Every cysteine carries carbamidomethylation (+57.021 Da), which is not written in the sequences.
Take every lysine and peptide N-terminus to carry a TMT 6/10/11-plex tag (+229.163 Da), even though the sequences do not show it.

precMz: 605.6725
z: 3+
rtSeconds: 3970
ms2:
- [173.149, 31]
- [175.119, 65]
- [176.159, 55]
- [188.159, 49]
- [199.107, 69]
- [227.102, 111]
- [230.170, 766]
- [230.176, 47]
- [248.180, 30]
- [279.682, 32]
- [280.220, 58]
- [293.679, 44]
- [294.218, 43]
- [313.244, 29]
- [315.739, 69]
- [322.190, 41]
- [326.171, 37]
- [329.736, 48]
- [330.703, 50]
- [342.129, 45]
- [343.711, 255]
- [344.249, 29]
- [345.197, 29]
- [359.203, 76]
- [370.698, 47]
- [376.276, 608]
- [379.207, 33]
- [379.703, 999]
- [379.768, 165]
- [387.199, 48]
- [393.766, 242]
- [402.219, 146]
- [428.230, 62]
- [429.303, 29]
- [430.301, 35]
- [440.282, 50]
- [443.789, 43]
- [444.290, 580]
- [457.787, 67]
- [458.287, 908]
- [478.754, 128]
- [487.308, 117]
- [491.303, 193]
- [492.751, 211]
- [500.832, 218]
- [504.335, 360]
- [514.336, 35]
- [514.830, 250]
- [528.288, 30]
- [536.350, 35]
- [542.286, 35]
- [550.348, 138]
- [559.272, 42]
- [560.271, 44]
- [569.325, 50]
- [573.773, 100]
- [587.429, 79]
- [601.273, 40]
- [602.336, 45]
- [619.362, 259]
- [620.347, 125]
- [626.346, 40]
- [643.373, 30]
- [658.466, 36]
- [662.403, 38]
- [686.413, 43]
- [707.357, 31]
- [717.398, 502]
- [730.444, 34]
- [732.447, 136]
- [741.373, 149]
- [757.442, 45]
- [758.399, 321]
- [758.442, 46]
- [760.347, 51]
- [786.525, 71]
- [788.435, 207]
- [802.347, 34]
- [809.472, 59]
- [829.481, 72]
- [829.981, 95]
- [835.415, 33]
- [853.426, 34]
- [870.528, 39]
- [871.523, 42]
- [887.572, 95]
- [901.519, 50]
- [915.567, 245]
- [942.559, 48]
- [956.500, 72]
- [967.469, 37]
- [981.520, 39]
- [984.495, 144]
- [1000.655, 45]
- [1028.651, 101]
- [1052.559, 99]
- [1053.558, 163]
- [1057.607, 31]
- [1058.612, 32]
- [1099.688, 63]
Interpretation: RAEGDPEVIDQK (prob. 99%)
Calculated monoisotopic mass: 1813.9940 Da | Mass error: +0.9 ppm | Share of listed intensity explained: 39% | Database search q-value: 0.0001 | From protein: Golgin B1 (GOLGB1, A0A0B8RVV9) | Taxon: Sus scrofa | Order not shown by the fragments: R1-E3
Fragment ions: cleaved tag (230.170), b3^2+ (293.679), b4^2+ (322.190), internal-PEV (326.171), internal-DPE (342.129), b5-18^2+ (370.698), y1 (376.276), b5^2+ (379.703), b6^2+ (428.230), b2-17 (440.282), y2-17 (487.308), b7^2+ (492.751), y2 (504.335), b8^2+ (542.286), b3-17 (569.325), y3-17 (602.336), y3 (619.362), b4-17 (626.346), b4 (643.373), y4 (732.447), b5-17 (741.373), b5 (758.399), a7 (956.500), b7-17 (967.469), b7 (984.495), y7 (1057.607), y7 M+1 (1058.612)
Apparently also in the isolation window: KAQEIAPEDK (3+), giving y2 (491.303), y3 (620.347), b2 (658.466), y4 (717.398), b3 (786.525), y5 (788.435), y6 (901.519), b4 (915.567), b5 (1028.651), b6 (1099.688)

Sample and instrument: Organism of origin: Sus scrofa domesticus. The protease here was trypsin. Spectra from Orbitrap Fusion Lumos, fragmentation method HCD.